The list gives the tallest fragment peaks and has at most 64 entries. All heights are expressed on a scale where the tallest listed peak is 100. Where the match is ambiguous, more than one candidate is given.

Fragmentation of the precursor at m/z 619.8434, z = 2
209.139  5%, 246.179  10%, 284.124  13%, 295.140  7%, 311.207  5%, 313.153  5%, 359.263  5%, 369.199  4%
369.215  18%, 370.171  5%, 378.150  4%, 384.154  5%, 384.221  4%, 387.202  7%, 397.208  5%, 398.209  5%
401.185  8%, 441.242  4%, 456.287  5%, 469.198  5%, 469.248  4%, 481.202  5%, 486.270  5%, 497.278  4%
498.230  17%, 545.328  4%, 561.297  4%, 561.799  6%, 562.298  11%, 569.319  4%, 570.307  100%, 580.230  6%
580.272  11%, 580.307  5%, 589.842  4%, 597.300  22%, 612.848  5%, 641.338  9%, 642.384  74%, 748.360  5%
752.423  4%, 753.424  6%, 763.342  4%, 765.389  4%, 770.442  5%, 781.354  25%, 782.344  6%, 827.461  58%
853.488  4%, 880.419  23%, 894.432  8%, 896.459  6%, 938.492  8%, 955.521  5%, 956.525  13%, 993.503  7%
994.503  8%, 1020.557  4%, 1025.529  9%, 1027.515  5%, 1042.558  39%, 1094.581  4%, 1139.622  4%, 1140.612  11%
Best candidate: VPSQGQPADIVK [confident]
Modified residues: none | Chemical formula: C54H91N15O18 | Calculated mass: 1237.6667 Da | Error: +4.5 ppm | Intensity explained: 68% | Backbone bonds with an ion: 10 of 11 | Order not shown by the fragments: V11-K12
Fragment annotation: 246.179 (y2), 359.263 (y3), 545.328 (y5), 642.384 (y6), 770.442 (y7), 827.461 (y8), 955.521 (y9), 1042.558 (y10), 1139.622 (y11), 570.307 (y11(2+)), 469.248 (b5), 597.300 (b6), 765.389 (b8), 880.419 (b9), 993.503 (b10), 456.287 (y4-H2O), 752.423 (y7-H2O), 753.424 (y7-NH3), 938.492 (y9-NH3), 1025.529 (y10-NH3), 561.297 (y11-H2O(2+)), 561.799 (y11-NH3(2+)), 580.272 (b6-NH3), 748.360 (b8-NH3), 284.124 (int. PAD), 295.140 (int. PSQ-H2O), 313.153 (int. PSQ), 370.171 (int. PSQG), 397.208 (int. PADI), 498.230 (int. PSQGQ), 994.503 (b10 M+1)

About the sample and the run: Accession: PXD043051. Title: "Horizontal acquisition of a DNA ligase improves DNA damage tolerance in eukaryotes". Sample species: Adineta vaga. The sample: material: whole animal soluble protein extract. Proteolytic enzyme: trypsin. The mass spectrometer was timsTOF Pro.